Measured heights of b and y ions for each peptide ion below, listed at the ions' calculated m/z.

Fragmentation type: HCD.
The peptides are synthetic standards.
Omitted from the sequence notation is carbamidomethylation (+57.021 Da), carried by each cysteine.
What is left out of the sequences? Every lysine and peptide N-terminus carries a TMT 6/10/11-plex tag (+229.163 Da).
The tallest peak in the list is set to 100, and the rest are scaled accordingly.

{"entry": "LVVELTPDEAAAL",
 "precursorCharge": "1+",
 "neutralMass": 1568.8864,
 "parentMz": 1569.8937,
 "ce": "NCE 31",
 "mzs": [343.254, 442.323, 541.391, 670.434, 686.336, 783.518, 787.383, 884.565, 1096.645, 1225.688, 1296.725, 1367.762, 1438.799],
 "intensities": [26, 44, 38, 89, 8, 82, 2, 100, 13, 11, 10, 10, 7],
 "annotation": ["b1", "b2", "b3", "b4", "y7", "b5", "y8", "b6", "b8", "b9", "b10", "b11", "b12"]}

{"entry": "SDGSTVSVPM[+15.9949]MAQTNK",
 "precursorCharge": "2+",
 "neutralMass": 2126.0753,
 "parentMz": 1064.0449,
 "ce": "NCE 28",
 "mzs": [317.202, 376.276, 432.229, 490.319, 576.283, 591.366, 677.330, 719.425, 776.399, 790.462, 863.431, 962.499, 1165.591, 1264.659, 1351.691],
 "intensities": [9, 9, 35, 13, 9, 17, 13, 13, 30, 13, 35, 100, 78, 4, 17],
 "annotation": ["b1", "y1", "b2", "y2", "b4", "y3", "b5", "y4", "b6", "y5", "b7", "b8", "y8", "y9", "y10"]}

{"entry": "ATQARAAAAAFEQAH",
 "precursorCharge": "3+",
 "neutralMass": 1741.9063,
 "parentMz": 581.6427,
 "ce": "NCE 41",
 "mzs": [156.077, 227.114, 301.207, 379.230, 402.255, 450.267, 485.785, 521.304, 530.314, 556.822, 601.351, 630.357, 694.878, 758.907, 1041.600, 1112.637, 1259.706, 1388.748],
 "intensities": [100, 17, 4, 4, 3, 2, 7, 21, 4, 39, 2, 15, 16, 5, 1, 3, 1, 2],
 "annotation": ["y1", "y2", "b1", "b5(2+)", "b2", "b7(2+)", "b8(2+)", "b9(2+)", "b3", "b10(2+)", "b4", "b11(2+)", "b12(2+)", "b13(2+)", "b9", "b10", "b11", "b12"]}

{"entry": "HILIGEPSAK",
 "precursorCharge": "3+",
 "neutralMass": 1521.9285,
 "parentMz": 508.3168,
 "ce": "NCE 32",
 "mzs": [240.660, 267.676, 297.202, 316.202, 353.744, 367.229, 376.276, 382.255, 446.776, 447.313, 480.313, 495.303, 534.345, 593.397, 631.398, 706.481, 760.440, 763.503, 817.462, 892.545, 930.546],
 "intensities": [7, 2, 21, 94, 8, 29, 24, 18, 8, 36, 57, 1, 64, 74, 100, 22, 2, 23, 15, 37, 2],
 "annotation": ["b2(2+)", "y3(2+)", "b3(2+)", "y4(2+)", "b4(2+)", "b1", "y1", "b5(2+)", "b6(2+)", "y2", "b2", "b7(2+)", "y3", "b3", "y4", "b4", "y5", "b5", "y6", "b6", "y7"]}

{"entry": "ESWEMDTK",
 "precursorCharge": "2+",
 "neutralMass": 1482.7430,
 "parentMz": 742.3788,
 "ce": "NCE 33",
 "mzs": [359.213, 376.276, 446.245, 477.323, 592.350, 632.324, 723.391, 761.367, 852.433, 892.407, 1007.434, 1038.513, 1108.482, 1125.545],
 "intensities": [44, 20, 25, 100, 14, 12, 21, 25, 11, 6, 37, 6, 3, 12],
 "annotation": ["b1", "y1", "b2", "y2", "y3", "b3", "y4", "b4", "y5", "b5", "b6", "y6", "b7", "y7"]}

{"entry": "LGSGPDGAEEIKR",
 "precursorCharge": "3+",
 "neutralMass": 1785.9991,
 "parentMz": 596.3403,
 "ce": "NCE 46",
 "mzs": [175.119, 266.692, 323.234, 343.254, 387.755, 400.276, 452.277, 487.308, 487.795, 516.306, 532.377, 544.329, 573.819, 622.346, 641.382, 645.461, 650.857, 694.373, 722.883, 756.409, 774.503, 813.430, 884.468, 903.546, 974.583, 1013.510, 1031.605, 1142.553, 1146.632, 1243.684, 1255.637, 1300.706, 1387.738, 1444.759],
 "intensities": [100, 4, 19, 48, 20, 36, 4, 50, 4, 85, 8, 97, 3, 10, 2, 10, 12, 5, 14, 52, 10, 36, 15, 7, 4, 11, 22, 11, 7, 6, 2, 5, 2, 5],
 "annotation": ["y1", "y2(2+)", "y3(2+)", "b1", "y4(2+)", "b2", "y5(2+)", "b3", "y6(2+)", "y7(2+)", "y2", "b4", "y8(2+)", "y9(2+)", "b5", "y3", "y10(2+)", "y11(2+)", "y12(2+)", "b6", "y4", "b7", "b8", "y5", "y6", "b9", "y7", "b10", "y8", "y9", "b11", "y10", "y11", "y12"]}

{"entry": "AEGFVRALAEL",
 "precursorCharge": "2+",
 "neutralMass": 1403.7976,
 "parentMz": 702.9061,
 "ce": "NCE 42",
 "mzs": [132.102, 261.145, 301.207, 332.182, 430.250, 445.266, 459.774, 480.777, 487.271, 488.285, 537.319, 572.837, 634.340, 637.359, 672.404, 733.408, 771.472, 889.509, 918.541, 960.546, 975.562, 1104.605],
 "intensities": [13, 2, 29, 3, 26, 38, 5, 10, 25, 3, 12, 10, 100, 15, 5, 31, 5, 2, 4, 3, 29, 12],
 "annotation": ["y1", "y2", "b1", "y3", "b2", "y4", "y8(2+)", "b7(2+)", "b3", "y9(2+)", "b8(2+)", "b9(2+)", "b4", "b10(2+)", "y6", "b5", "y7", "b6", "y8", "b7", "y9", "y10"]}

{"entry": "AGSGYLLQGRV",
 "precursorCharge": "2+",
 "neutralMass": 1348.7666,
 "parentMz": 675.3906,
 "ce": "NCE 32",
 "mzs": [301.207, 331.209, 358.229, 445.261, 459.267, 502.282, 572.352, 616.851, 665.346, 685.436, 778.430, 891.514, 905.520, 992.552, 1019.572, 1049.574, 1076.594],
 "intensities": [58, 16, 21, 21, 11, 16, 11, 100, 63, 5, 89, 53, 16, 5, 21, 42, 11],
 "annotation": ["b1", "y3", "b2", "b3", "y4", "b4", "y5", "b10(2+)", "b5", "y6", "b6", "b7", "y8", "y9", "b8", "y10", "b9"]}

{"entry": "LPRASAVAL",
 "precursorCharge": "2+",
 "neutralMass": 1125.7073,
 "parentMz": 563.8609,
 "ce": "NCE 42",
 "mzs": [132.102, 203.139, 302.207, 334.226, 343.254, 377.742, 413.261, 462.795, 498.314, 596.408, 687.415, 754.477, 784.468, 825.514, 924.583, 995.620],
 "intensities": [69, 64, 2, 7, 100, 33, 86, 74, 43, 3, 3, 8, 65, 28, 13, 4],
 "annotation": ["y1", "y2", "y3", "b4(2+)", "b1", "b5(2+)", "b6(2+)", "b7(2+)", "b8(2+)", "b3", "y7", "b5", "y8", "b6", "b7", "b8"]}

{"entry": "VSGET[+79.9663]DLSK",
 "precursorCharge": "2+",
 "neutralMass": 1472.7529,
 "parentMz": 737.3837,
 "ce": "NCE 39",
 "mzs": [329.239, 376.276, 416.271, 463.308, 473.292, 576.392, 602.335, 691.419, 898.376],
 "intensities": [100, 65, 34, 57, 20, 92, 33, 32, 5],
 "annotation": ["b1", "y1", "b2", "y2", "b3", "y3", "b4", "y4", "b6"]}

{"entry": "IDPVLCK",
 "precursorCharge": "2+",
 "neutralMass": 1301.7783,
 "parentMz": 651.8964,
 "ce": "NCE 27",
 "mzs": [343.254, 376.276, 423.259, 458.281, 480.773, 536.306, 649.390, 654.402, 748.459, 767.486, 845.512, 927.517, 960.539],
 "intensities": [20, 6, 1, 100, 1, 8, 8, 4, 1, 3, 58, 1, 11],
 "annotation": ["b1", "y1", "y5(2+)", "b2", "y6(2+)", "y2", "y3", "b4", "y4", "b5", "y5", "b6", "y6"]}

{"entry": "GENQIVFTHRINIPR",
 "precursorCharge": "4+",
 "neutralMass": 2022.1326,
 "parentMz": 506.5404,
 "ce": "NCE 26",
 "mzs": [175.119, 272.172, 287.192, 385.224, 416.234, 418.247, 453.275, 455.942, 499.299, 503.799, 508.954, 530.277, 577.333, 612.383, 626.867, 658.336, 683.409, 771.420, 870.488],
 "intensities": [2, 1, 4, 5, 12, 7, 6, 2, 2, 19, 1, 16, 66, 1, 100, 66, 17, 13, 1],
 "annotation": ["y1", "y2", "b1", "y9(3+)", "b2", "y10(3+)", "y7(2+)", "y11(3+)", "y4", "y8(2+)", "b11(3+)", "b3", "y9(2+)", "y5", "y10(2+)", "b4", "y11(2+)", "b5", "b6"]}